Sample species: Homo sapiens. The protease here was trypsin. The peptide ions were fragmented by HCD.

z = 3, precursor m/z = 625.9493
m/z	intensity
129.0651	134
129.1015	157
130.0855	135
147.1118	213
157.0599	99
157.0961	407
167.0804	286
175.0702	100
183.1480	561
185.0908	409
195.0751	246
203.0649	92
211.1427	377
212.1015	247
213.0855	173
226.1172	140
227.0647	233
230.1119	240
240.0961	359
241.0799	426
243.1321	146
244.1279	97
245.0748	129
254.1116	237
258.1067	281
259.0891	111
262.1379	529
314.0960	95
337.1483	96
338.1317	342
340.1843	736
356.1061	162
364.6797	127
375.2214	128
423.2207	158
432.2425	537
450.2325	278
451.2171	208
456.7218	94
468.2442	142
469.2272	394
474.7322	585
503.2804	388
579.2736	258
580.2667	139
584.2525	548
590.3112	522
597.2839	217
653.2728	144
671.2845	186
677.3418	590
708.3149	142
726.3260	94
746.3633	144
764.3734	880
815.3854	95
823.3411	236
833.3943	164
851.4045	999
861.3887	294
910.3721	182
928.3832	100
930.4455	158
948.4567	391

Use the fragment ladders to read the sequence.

The 3+ precursor at m/z 625.9493 corresponds to a neutral mass of 1874.826 Da.

y ladder, starting at 19.018 for water plus a proton, read from the C-terminus:
y1 147.1118: +128.0940 = K
y2 262.1379: +115.0261 = D
y3 375.2214: +113.0835 = L/I
y4 432.2425: +57.0211 = G
y5 503.2804: +71.0379 = A
y6 590.3112: +87.0308 = S
y7 677.3418: +87.0306 = S
y8 764.3734: +87.0316 = S
y9 851.4045: +87.0311 = S
y10 948.4567: +97.0522 = P
Intact peptide (MH+) less the final y ion: 927.38 = residues not identified by this step

We read the b series from the N-terminus, starting from a proton (1.007):
b2 258.1067: +257.0994 = a gap that fits A + W, or C(+57.02) + P, or E + Q (order open)
b4 468.2442: +210.1375 = a gap that fits L/I + P (order open)
b5 597.2839: +129.0397 = E
b6 726.3260: +129.0421 = E
b8 928.3832: +202.0572 = a gap that fits D + S (order open)

What the steps support is (257.0994 Da)(210.1375 Da)EE(202.0572 Da)PSSSSAGLDK; they leave the rest open. Leu and Ile weigh the same, so both are written L.

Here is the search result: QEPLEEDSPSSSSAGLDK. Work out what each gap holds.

QE accounts for the 257.0994 gap (calc. 257.101).
PL accounts for the 210.1375 gap (calc. 210.137).
DS accounts for the 202.0572 gap (calc. 202.059).
Calculated mass 1874.838 Da; observed 1874.826 Da.

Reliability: 99%
Annotated peaks: internal-AG (129.0651), y1-H2O (129.1015), y1-NH3 (130.0855), y1 (147.1118), internal-SS-H2O (157.0599), internal-SP-CO (157.0961), internal-SP-H2O (167.0804), internal-SS (175.0702), internal-PL-CO (183.1480), internal-SP (185.0908), internal-DS (203.0649), internal-PL (211.1427), internal-ED-H2O (227.0647), a2 (230.1119), b2-H2O (240.0961), b2-NH3 (241.0799), internal-LE (243.1321), y2-H2O (244.1279), internal-ED (245.0748), b2 (258.1067), internal-EE (259.0891), y2 (262.1379), b3-H2O (337.1483), b3-NH3 (338.1317), internal-EPL (340.1843), y3 (375.2214), y4 (432.2425), b4-H2O (450.2325), b4-NH3 (451.2171), b4 (468.2442), internal-EPLE (469.2272), y10²⁺ (474.7322), y5 (503.2804), b5-H2O (579.2736), internal-PLEED (584.2525), y6 (590.3112), b5 (597.2839), internal-PLEEDS (671.2845), y7 (677.3418), b6-H2O (708.3149), b6 (726.3260), y8-H2O (746.3633), y8 (764.3734), b7-H2O (823.3411), y9-H2O (833.3943), y9 (851.4045), b8-H2O (910.3721), b8 (928.3832), y10-H2O (930.4455), y10 (948.4567)